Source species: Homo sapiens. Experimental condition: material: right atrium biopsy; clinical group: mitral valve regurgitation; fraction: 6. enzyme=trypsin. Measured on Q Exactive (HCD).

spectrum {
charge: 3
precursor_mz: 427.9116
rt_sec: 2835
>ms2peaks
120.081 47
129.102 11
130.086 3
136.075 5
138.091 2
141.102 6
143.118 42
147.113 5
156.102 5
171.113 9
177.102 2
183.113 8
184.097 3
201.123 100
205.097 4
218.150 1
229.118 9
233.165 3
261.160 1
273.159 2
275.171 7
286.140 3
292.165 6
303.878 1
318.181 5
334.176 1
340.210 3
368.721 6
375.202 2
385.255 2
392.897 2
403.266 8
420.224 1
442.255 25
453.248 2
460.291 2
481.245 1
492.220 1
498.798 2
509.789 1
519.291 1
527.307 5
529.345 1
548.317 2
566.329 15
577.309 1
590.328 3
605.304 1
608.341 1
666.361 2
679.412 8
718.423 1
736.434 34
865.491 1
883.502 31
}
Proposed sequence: DLGIFGLYKGAK
Conf.: confident
Precursor error: +0.1 ppm
Share of listed intensity explained: 90%
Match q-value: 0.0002
Protein: Electrogenic aspartate/glutamate antiporter SLC25A12, mitochondrial (SLC25A12, O75746)
Protein positions: 474-485
Annotation:
147.11  y1
218.15  y2
275.17  y3
138.09  y3++
403.27  y4
566.33  y5
679.41  y6
340.21  y6++
736.43  y7
368.72  y7++
883.50  y8
442.26  y8++
498.80  y9++
527.31  y10++
229.12  b2
286.14  b3
129.10  y1-H2O
130.09  y1-NH3
385.26  y4-H2O
201.12  a2
143.12  int. LG-CO
171.11  int. LG
177.10  int. FG-CO
205.10  int. FG
233.17  int. IF-CO
261.16  int. IF
292.17  int. YK
318.18  int. GIF
334.18  int. GLY
375.20  int. GIFG
420.22  int. YKGA
481.25  int. FGLY
120.08  F immonium
136.08  Y immonium